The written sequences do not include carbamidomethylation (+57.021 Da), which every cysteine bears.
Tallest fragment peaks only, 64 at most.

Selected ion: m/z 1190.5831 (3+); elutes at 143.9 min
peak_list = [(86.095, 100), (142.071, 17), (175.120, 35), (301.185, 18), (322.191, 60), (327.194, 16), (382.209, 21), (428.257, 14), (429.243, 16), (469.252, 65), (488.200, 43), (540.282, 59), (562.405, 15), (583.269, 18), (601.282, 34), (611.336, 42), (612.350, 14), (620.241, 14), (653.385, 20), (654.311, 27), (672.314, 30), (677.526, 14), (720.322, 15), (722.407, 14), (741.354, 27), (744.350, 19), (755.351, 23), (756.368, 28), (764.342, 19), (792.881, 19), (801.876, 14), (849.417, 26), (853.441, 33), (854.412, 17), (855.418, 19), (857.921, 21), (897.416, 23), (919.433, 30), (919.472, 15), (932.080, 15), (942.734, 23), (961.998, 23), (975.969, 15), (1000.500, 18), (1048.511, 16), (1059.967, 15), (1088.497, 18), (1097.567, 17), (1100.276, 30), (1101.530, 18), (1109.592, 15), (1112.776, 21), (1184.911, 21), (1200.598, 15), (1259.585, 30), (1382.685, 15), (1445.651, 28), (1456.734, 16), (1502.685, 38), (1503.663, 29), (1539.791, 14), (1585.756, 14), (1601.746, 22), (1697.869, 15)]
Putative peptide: ATEDALATVDENLLAGISALVGGESATM(ox)LEAAFFR
P(correct): 90%
Also possible: none
Elemental formula: C155H249N39O55S | Precursor mass error: -9.3 ppm | Protein: Cytochrome Fbr (hcpG, I3R3Y9) | Location: 367-401 | Measured neutral mass: 3568.727 Da | Order not shown by the fragments: A1-A5, T8-L14, A15-I17, S18-A19, G23-E24, S25-A26, L29-E30
What each peak is:
86.095: immonium L/I
175.120: y1
322.191: y2
469.252: y3
488.200: b5
540.282: y4
583.269: b6-H2O
601.282: b6
611.336: y5
654.311: b7-H2O
672.314: b7
755.351: b8-H2O
792.881: y15-NH3(2+)
849.417: y16-NH3(2+)
853.441: y7
854.412: b9-H2O
857.921: y16(2+)
1000.500: y8
1048.511: y21-H2O(2+)
1101.530: y9
1184.911: parent-NH3(3+)
1259.585: y11
1445.651: y13
1456.734: b14
1502.685: y14
1601.746: y15
1697.869: b17

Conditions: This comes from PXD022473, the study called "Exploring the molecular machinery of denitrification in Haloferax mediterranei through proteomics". The specimen is from Haloferax mediterranei ATCC 33500. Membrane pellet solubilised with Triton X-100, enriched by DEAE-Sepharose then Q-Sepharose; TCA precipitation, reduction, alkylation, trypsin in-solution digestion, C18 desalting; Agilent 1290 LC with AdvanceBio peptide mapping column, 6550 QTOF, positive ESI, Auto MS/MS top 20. Sample details: strain: R-4 (ATCC 33500); material: membrane fraction (detergent micelles); genotype: wild type; treatment: anaerobic with 50 mM nitrate (denitrifying); time: 6 days anaerobic incubation; medium: 20% salt water with 0.5% yeast extract; extract: Triton X-100 solubilised membrane proteins; method: reversed-phase peptide LC, positive ESI QTOF, Auto MS/MS. Cleaved with trypsin. The fragmentation method was CID.